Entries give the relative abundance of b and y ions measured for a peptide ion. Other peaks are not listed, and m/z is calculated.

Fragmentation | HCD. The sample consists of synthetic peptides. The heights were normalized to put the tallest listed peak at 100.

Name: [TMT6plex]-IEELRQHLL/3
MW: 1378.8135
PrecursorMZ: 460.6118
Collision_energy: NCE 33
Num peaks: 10
132.102 3 y1
245.186 6 y2
343.254 2 b1
390.248 4 y6 2+
435.766 8 b5 2+
472.297 4 b2
499.795 18 b6 2+
568.325 100 b7 2+
601.339 8 b3
624.867 4 b8 2+

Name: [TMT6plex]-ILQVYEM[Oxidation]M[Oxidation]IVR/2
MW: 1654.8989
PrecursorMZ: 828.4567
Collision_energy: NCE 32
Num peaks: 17
175.119 44 y1
274.187 5 y2
343.254 100 b1
387.271 7 y3
456.338 62 b2
584.397 46 b3
681.342 6 y5
683.465 44 b4
810.385 10 y6
846.529 23 b5
973.448 5 y7
975.571 37 b6
1122.607 6 b7
1200.575 4 y9
1269.642 4 b8
1313.659 12 y10
1481.795 4 b10

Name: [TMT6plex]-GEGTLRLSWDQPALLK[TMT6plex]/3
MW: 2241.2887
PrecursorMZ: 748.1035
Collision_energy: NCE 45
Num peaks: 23
287.192 15 b1
376.276 87 y1
416.234 25 b2
422.248 14 b6 2+
473.256 14 b3
489.360 52 y2
522.306 6 b8 2+
574.303 61 b4
602.444 29 y3
615.346 6 b9 2+
672.859 100 b10 2+
673.481 17 y4
687.387 29 b5
736.888 19 b11 2+
770.534 32 y5
820.933 8 b13 2+
843.489 5 b6
898.592 5 y6
1013.619 4 y7
1229.684 2 b9
1344.711 31 b10
1472.770 4 b11
1569.822 4 b12

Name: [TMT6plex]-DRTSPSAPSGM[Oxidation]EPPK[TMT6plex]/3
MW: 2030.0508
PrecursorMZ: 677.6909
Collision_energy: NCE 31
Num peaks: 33
237.168 4 y2 2+
251.153 2 b2 2+
285.694 55 y3 2+
301.677 2 b3 2+
345.197 7 b1
376.276 21 y1
423.733 2 y5 2+
437.235 6 b6 2+
472.754 16 b7 2+
473.328 32 y2
521.280 10 b8 2+
544.286 30 y8 2+
564.796 11 b9 2+
570.381 100 y3
579.805 5 y9 2+
593.307 13 b10 2+
666.824 22 b11 2+
671.847 2 y11 2+
689.378 3 b4
731.346 87 b12 2+
779.872 9 b13 2+
843.938 4 y14 2+
846.459 3 y5
873.463 4 b6
903.481 4 y6
944.500 32 b7
990.513 6 y7
1087.566 6 y8
1128.585 5 b9
1185.606 5 b10
1332.641 2 b11
1342.687 1 y11
1461.684 8 b12

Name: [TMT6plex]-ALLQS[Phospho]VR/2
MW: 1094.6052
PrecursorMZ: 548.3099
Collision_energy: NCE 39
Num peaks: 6
175.119 100 y1
274.187 55 y2
301.207 53 b1
414.291 84 b2
527.375 89 b3
655.434 27 b4

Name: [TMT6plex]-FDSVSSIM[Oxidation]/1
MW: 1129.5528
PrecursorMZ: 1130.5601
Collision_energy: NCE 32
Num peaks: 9
166.053 5 y1
279.137 3 y2
377.239 19 b1
492.266 82 b2
579.298 77 b3
678.366 80 b4
765.398 69 b5
852.430 100 b6
965.514 44 b7

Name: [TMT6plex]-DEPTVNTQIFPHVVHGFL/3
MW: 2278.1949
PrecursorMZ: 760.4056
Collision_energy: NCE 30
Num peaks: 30
132.102 4 y1
279.170 9 y2
336.197 5 y6 2+
345.197 15 b1
404.727 15 y7 2+
453.253 33 y8 2+
473.251 33 y4
474.240 39 b2
526.787 14 y9 2+
572.319 18 y5
647.359 6 y11 2+
671.388 12 y6
672.340 69 b4
697.883 4 y12 2+
771.409 100 b5
804.915 15 b12 2+
808.446 18 y7
854.449 14 b13 2+
854.962 10 y15 2+
885.452 46 b6
903.489 5 y16 2+
903.983 25 b14 2+
905.499 67 y8
972.512 6 b15 2+
986.499 17 b7
1052.568 42 y9
1114.558 24 b8
1165.652 22 y10
1227.642 16 b9
1374.710 10 b10

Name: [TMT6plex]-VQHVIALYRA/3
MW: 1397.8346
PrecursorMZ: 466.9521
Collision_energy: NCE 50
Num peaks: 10
246.156 4 y2
297.682 6 b3 2+
329.239 95 b1
347.216 1 b4 2+
409.219 4 y3
457.297 100 b2
522.303 13 y4
593.341 8 y5
594.356 12 b3
706.425 5 y6

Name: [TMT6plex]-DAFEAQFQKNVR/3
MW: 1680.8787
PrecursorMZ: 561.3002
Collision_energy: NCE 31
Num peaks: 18
175.119 38 y1
274.187 7 y2
345.197 7 b1
388.230 21 y3
396.230 10 y6 2+
416.234 23 b2
495.778 13 y8 2+
516.325 33 y4
563.303 54 b3
644.384 48 y5
692.345 100 b4
763.382 76 b5
791.452 73 y6
891.441 40 b6
919.511 17 y7
990.548 10 y8
1038.509 6 b7
1119.591 4 y9

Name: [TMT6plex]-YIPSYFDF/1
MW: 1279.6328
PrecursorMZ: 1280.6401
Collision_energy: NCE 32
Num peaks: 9
393.234 100 b1
506.318 83 b2
603.370 3 b3
690.402 12 b4
775.330 15 y6
853.466 9 b5
888.414 6 y7
1000.534 6 b6
1115.561 20 b7

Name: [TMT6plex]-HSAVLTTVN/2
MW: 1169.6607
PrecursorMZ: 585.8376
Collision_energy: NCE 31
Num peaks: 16
133.061 21 y1
232.129 19 y2
312.687 45 b4 2+
333.177 3 y3
367.229 4 b1
369.229 53 b5 2+
419.753 13 b6 2+
454.261 5 b2
470.277 5 b7 2+
525.298 27 b3
547.309 1 y5
624.367 100 b4
737.451 63 b5
838.498 21 b6
939.546 17 b7
1038.615 3 b8

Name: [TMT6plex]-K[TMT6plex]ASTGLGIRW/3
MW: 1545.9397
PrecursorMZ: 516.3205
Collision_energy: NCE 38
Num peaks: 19
205.097 7 y1
294.218 13 b1 2+
329.736 9 b2 2+
361.198 3 y2
373.252 12 b3 2+
423.776 6 b4 2+
452.287 30 b5 2+
508.829 22 b6 2+
531.304 6 y4
537.340 100 b7 2+
587.428 1 b1
593.882 24 b8 2+
644.388 3 y5
701.409 8 y6
802.457 5 y7
889.489 6 y8
903.566 1 b5
960.526 8 y9
1073.672 4 b7